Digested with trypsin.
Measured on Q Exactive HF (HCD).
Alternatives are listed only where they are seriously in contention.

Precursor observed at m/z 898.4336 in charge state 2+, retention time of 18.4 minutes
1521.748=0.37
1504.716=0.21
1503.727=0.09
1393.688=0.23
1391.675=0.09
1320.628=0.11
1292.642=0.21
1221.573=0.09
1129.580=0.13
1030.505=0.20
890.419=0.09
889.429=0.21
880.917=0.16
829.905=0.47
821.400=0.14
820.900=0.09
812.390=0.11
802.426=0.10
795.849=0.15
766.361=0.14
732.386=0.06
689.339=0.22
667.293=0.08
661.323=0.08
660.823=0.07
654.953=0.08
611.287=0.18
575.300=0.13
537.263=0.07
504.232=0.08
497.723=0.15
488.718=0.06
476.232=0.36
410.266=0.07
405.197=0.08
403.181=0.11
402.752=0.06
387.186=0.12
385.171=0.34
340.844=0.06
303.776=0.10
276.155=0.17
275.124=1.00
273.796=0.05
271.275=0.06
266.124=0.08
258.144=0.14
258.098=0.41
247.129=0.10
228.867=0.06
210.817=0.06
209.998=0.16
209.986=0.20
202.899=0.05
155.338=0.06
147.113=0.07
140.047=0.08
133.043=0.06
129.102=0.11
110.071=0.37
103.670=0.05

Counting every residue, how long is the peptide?
It has 15 residues.

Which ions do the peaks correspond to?
y1 +K 147.113
y2 +E 276.155
y3 +E 405.197
y4 +A 476.232
y5 +V 575.300
y6 +N 689.339
y7 +L 802.426
y9 +NN 1030.505
y10 +V 1129.580
y11 +Y 1292.642
y12 +T 1393.688
y13 +Q 1521.748
y14++ +H 829.905
b2 +HH 275.124
b3 +Q 403.181
b4 +T 504.232
b5 +Y 667.293
b6 +V 766.361
b8++ +NN 497.723
b10 +LN 1221.573
b10++ 611.287
b11 +V 1320.628
b11++ 660.823
b12 +A 1391.675
y1-H2O 129.102
y2-H2O 258.144
y3-H2O 387.186
y13-NH3 1504.716
y14-H2O++ 820.900
y14-NH3++ 821.400
b3-H2O 385.171
b8-H2O++ 488.718
a2 247.129
parent-H2O++ 889.429
HQ internal 266.124
immonium H 110.071
b11++ M+1 661.323

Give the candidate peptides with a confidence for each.
1) HHQTYVNNLNVAEEK	0.99

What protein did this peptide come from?
Superoxide dismutase (LOC116292528, A0A6P8HSS1, Actinia tenebrosa), residues 56 to 70.